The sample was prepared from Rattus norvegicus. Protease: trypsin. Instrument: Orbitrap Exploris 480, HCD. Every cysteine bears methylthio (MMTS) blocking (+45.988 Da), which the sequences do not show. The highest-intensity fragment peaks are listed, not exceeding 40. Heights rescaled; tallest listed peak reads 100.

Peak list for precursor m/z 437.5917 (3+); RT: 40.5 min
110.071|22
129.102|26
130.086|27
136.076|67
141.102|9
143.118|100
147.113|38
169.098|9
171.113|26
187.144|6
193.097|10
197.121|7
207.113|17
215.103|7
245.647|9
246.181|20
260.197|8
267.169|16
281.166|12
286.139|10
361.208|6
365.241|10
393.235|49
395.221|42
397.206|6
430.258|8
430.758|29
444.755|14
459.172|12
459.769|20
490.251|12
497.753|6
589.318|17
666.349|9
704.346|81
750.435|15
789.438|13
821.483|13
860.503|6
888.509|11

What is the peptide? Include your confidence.
RVHPALDVYIK
Confidence: 0.99

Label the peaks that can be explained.
mz,ion
110.071,H immonium
129.102,y1-H2O
130.086,y1-NH3
136.076,Y immonium
141.102,internal-PA-CO
147.113,y1
169.098,internal-PA
197.121,b3^2
215.103,internal-DV
245.647,b4^2
260.197,y2
281.166,b5^2
365.241,a3
393.235,b3
395.221,b7^2
397.206,internal-PALD
444.755,b8^2
459.769,y8^2
750.435,y6
789.438,b7
821.483,y7
860.503,a8
888.509,b8

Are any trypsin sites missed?
It contains 1, located after R1.

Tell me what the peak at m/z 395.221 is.
The peak at m/z 395.221 is the ion b7^2, which here means the first 7 residues (RVHPALD), charge 2+.

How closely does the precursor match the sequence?
The calculated m/z comes out at 437.5908, for an error of +2.0 ppm.